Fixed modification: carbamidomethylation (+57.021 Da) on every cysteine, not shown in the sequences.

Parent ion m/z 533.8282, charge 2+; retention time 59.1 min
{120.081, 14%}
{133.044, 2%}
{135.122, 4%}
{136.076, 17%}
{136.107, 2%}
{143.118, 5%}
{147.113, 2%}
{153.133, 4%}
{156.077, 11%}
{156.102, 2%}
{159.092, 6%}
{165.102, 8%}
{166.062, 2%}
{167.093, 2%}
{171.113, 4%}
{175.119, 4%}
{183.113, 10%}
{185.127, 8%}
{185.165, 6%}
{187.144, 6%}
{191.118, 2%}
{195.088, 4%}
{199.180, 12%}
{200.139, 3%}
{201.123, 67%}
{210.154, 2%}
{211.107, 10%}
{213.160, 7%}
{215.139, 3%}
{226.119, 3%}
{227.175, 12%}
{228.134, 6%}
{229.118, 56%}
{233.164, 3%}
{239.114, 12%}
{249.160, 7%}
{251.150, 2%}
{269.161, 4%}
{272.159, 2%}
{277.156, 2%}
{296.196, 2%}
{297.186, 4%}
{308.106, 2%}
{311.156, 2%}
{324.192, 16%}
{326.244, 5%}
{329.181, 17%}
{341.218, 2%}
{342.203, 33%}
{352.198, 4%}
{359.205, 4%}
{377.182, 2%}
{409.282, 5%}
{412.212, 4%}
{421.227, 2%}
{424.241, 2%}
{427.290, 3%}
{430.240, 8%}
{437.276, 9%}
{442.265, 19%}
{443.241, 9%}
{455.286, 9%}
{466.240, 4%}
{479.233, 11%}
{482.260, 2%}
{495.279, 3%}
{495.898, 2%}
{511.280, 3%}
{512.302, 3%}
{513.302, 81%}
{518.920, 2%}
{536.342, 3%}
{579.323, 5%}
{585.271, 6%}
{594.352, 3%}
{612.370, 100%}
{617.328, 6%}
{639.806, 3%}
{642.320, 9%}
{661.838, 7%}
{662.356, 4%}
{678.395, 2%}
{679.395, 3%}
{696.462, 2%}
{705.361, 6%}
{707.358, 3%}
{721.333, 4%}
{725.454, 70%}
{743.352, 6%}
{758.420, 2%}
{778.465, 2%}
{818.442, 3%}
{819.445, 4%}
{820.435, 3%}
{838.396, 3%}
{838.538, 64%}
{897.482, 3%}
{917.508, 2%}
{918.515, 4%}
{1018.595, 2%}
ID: EVLLVALGSR(+10) (high, 99%)
PTMs: a heavy SILAC label on R10
Calculated mass: 1065.6422 Da
Precursor error: -0.3 ppm
Explained intensity: 65%
Backbone bonds with an ion: 8 of 9
Species: Homo sapiens
Observed mass: 1065.642 Da
Order taken from the database: E1-V2
Fragment matches: int. VA-CO = 143.118, int. VA = 171.113, y1 = 185.127, int. VL-CO = 185.165, int. LL-CO = 199.180, a2 = 201.123, b2-H2O = 211.107, int. VL = 213.160, int. LL = 227.175, b2 = 229.118, y2 = 272.159, b3-H2O = 324.192, int. VLL = 326.244, y3 = 329.181, int. VALG = 341.218, b3 = 342.203, a4 = 427.290, b4-H2O = 437.276, y4 = 442.265, b4 = 455.286, y5 = 513.302, b5-H2O = 536.342, y6 = 612.370, y7 = 725.454, y8 = 838.538

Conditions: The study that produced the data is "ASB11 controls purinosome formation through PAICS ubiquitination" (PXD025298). The sample was obtained from Homo sapiens. The sample: material: kidney cells; treatment: proteasome inhibitor MG132; dose: 1 mM; time: 16 hours; medium: SILAC DMEM with 10% dialyzed fetal bovine serum; extract: K-ε-GG ubiquitin remnant peptide enrichment; method: SILAC (heavy Arg10/Lys6 vs light), Orbitrap Elite; silac mix: ASB11 overexpression (heavy) vs empty vector (light). Proteins were subjected to digestion with trypsin. The fragments were produced by HCD.